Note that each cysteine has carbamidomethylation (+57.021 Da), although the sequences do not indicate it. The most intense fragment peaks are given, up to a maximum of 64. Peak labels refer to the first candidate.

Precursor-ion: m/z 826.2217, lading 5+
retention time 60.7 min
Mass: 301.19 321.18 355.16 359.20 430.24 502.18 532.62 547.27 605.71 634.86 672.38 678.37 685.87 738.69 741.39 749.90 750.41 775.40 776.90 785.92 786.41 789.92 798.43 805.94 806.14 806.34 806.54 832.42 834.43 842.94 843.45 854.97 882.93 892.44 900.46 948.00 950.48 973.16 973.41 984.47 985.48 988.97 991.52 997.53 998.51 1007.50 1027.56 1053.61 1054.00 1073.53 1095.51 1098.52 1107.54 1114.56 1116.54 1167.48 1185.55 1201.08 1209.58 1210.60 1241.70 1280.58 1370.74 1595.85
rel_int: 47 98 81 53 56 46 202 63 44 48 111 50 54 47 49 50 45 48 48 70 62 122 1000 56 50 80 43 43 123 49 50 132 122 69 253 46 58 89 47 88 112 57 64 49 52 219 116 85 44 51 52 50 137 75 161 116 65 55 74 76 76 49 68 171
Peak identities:
ion	m/z
y3	359.20
y4	430.24
y6	672.38
y9	1027.56
y11	1241.70
y12	1370.74
y12(2+)	685.87
y13(2+)	749.90
y14	1595.85
y14(2+)	798.43
y14(3+)	532.62
y15(2+)	854.97
y16(2+)	948.00
y17(2+)	991.52
y19(2+)	1114.56
b11(2+)	634.86
b12(2+)	678.37
b14(2+)	785.92
b15(2+)	842.94
b16(2+)	900.46
b18(2+)	1007.50
b20(2+)	1116.54
b21(2+)	1209.58
y13-17(2+)	741.39
y14-17(2+)	789.92
b14-18(2+)	776.90
b15-17(2+)	834.43
b18-18(2+)	998.51
b20-18(2+)	1107.54
b21-17(2+)	1201.08
internal-PQE	355.16
ID: KRPIQKVEMGTSSQNDVDMSWIPQETLNQINKASPR as its M+1 isotope
Certainty: probable, 90%
Explained intensity: 65%
Observed mass: 4126.072 Da (M+1 peak)

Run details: The sample was taken from Homo sapiens. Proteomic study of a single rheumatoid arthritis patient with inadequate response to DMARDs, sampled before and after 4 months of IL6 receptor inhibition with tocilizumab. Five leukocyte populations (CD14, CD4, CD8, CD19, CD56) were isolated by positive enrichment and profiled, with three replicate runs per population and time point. Experimental condition: clinical group: rheumatoid arthritis; material: CD14+ monocytes; method: LC-MS/MS Q Exactive. The proteins underwent trypsin digestion. Fragmentation was done with HCD.